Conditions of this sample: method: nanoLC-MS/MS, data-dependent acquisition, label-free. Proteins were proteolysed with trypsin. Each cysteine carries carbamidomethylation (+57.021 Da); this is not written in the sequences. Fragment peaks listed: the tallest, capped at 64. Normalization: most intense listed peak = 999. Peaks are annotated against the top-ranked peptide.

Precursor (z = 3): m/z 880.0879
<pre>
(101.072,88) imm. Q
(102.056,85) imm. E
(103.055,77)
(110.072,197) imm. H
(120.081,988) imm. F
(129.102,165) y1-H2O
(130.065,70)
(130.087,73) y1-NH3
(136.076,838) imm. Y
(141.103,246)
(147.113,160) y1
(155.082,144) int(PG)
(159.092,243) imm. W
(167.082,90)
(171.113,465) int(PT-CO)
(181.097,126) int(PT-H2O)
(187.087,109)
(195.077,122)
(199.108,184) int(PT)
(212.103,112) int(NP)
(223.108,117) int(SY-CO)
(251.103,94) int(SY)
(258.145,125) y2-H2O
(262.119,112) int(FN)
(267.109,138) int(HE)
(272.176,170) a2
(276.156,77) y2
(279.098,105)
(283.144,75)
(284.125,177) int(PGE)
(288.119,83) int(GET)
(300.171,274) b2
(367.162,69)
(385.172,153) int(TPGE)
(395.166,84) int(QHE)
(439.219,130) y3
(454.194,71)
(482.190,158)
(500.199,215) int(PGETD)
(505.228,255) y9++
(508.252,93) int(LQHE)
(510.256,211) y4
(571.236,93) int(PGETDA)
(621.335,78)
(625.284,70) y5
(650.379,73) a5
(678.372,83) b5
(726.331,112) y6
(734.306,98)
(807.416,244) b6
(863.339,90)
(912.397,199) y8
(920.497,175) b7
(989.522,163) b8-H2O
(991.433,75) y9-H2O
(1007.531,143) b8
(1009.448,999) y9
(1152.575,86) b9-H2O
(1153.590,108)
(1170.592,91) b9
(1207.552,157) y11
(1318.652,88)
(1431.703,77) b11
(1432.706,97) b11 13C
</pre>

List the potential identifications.
LWLQHELSYFNPTPGETDAYEK (99%)

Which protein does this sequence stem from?
Secretoglobin, family 2B, member 2 (Scgb2b2, A0ABK0LIZ3), residues 88 to 109 (shared; other genes: 1).

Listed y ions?
y1, y2, y3, y4, y5, y6, y8, y9 and y11.

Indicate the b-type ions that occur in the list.
b2, b5, b6, b7, b8, b9 and b11.